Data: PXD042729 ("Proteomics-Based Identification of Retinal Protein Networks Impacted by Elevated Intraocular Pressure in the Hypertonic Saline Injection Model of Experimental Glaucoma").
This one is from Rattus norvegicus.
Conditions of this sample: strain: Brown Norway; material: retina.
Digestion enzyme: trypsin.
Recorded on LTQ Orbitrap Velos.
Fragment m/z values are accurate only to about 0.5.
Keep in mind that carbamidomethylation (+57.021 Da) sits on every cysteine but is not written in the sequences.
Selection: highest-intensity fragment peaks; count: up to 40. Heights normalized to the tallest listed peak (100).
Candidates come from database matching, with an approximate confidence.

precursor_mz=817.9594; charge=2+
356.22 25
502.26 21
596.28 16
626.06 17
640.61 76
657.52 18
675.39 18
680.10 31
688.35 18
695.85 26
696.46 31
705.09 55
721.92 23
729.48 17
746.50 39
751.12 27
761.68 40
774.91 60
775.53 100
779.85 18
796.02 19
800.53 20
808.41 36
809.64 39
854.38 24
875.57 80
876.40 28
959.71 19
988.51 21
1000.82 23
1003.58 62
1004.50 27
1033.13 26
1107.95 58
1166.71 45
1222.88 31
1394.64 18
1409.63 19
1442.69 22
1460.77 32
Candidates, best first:
1) IIELYKEAGISKDR (99%)
Molecular formula: C73H123N19O23; Precursor mass error: +0.2 ppm; Matched intensity: 43%; Bond coverage: 9 of 13; Source protein: Transaldolase (Taldo1, Q9EQS0); Protein positions: 125-138; Precursor neutral mass: 1633.904 Da
Peak labels:
- 675.39: y6
- 746.50: y7
- 875.57: y8
- 1003.58: y9
- 502.26: y9++
- 1166.71: y10
- 640.61: y11++
- 705.09: y12++
- 761.68: y13++
- 356.22: b3
- 1460.77: b13
- 729.48: y7-NH3
- 876.40: y8 isotope
- 1004.50: y9 isotope